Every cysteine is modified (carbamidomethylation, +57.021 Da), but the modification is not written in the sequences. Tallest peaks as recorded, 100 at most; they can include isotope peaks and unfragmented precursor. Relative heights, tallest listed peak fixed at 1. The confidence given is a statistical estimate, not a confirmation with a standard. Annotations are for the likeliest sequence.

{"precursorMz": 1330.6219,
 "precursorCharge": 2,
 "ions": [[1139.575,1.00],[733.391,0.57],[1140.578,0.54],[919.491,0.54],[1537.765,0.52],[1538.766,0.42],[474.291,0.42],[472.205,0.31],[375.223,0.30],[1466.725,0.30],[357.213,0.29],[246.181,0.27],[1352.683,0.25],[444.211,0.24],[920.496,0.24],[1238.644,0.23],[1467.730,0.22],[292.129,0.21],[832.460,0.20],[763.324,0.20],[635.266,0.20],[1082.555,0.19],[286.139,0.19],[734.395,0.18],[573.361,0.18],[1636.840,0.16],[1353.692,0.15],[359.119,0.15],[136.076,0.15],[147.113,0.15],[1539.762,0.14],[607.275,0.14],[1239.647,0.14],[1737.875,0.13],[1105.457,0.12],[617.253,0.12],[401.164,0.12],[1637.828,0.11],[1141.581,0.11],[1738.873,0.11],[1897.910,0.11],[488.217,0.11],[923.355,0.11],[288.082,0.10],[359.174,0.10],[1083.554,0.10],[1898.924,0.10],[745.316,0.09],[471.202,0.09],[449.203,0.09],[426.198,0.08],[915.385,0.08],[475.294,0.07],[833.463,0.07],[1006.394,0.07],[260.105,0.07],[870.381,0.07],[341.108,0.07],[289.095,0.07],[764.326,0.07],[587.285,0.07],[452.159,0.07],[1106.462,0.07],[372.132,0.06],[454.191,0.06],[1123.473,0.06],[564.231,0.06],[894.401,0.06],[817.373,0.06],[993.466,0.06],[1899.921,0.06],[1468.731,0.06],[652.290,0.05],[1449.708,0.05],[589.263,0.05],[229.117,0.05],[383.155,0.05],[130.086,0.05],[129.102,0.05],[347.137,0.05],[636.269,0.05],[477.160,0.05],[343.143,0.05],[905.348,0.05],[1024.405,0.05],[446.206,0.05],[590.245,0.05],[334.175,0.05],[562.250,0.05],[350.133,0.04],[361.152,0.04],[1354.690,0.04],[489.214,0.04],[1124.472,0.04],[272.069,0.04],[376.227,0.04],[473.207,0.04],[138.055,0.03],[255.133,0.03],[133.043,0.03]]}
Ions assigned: 147.113 -> y1, 246.181 -> y2, 375.223 -> y3, 474.291 -> y4, 573.361 -> y5, 733.391 -> y6, 832.460 -> y7, 919.491 -> y8, 1082.555 -> y9, 1139.575 -> y10, 1238.644 -> y11, 1352.683 -> y12, 1466.725 -> y13, 1537.765 -> y14, 1636.840 -> y15, 1737.875 -> y16, 1897.910 -> y17, 359.119 -> b4, 472.205 -> b5, 635.266 -> b6, 763.324 -> b7, 923.355 -> b8, 1024.405 -> b9, 1123.473 -> b10, 129.102 -> y1-H2O, 130.086 -> y1-NH3, 357.213 -> y3-H2O, 1449.708 -> y13-NH3, 341.108 -> b4-H2O, 454.191 -> b5-H2O, 617.253 -> b6-H2O, 745.316 -> b7-H2O, 905.348 -> b8-H2O, 1006.394 -> b9-H2O, 1105.457 -> b10-H2O, 444.211 -> a5, 607.275 -> a6, 229.117 -> internal-VE, 260.105 -> internal-VC, 286.139 -> internal-DGL, 288.082 -> internal-DDG, 289.095 -> internal-QC, 292.129 -> internal-YQ, 334.175 -> internal-GLY, 343.143 -> internal-CTV-H2O, 347.137 -> internal-SVC, 359.174 -> internal-VCV, 361.152 -> internal-CTV, 401.164 -> internal-DDGL, 446.206 -> internal-SVCV, 449.203 -> internal-DGLY, 452.159 -> internal-YQC, 488.217 -> internal-CVVE, 489.214 -> internal-QCTV, 133.043 -> immonium C(cam), 136.076 -> immonium Y, 376.227 -> y3+i, 473.207 -> b5+i, 475.294 -> y4+i, 636.269 -> b6+i, 734.395 -> y6+i, 764.326 -> b7+i, 833.463 -> y7+i, 920.496 -> y8+i, 1083.554 -> y9+i, 1106.462 -> b10-H2O+i, 1124.472 -> b10+i, 1140.578 -> y10+i, 1141.581 -> y10+2i, 1239.647 -> y11+i, 1353.692 -> y12+i, 1354.690 -> y12+2i, 1467.730 -> y13+i, 1468.731 -> y13+2i, 1538.766 -> y14+i, 1539.762 -> y14+2i, 1738.873 -> y16+i, 1898.924 -> y17+i, 1899.921 -> y17+2i
Peptide: ADDGLYQCTVANNVGYSVCVVEVK
Match confidence: 99%
Mods: only the fixed ones
Theoretical neutral mass: 2659.2258 Da
From protein: V-set and immunoglobulin domain-containing protein 8 (VSIG8, P0DPA2)
Position in protein: 232-255
Species: Homo sapiens

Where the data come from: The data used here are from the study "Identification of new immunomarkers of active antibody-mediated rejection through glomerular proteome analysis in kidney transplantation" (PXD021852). The origin of the sample is Homo sapiens. Recorded for this sample: material: laser-microdissected glomeruli from FFPE kidney allograft biopsy. The digestion used trypsin. Source instrument: Orbitrap Fusion Lumos.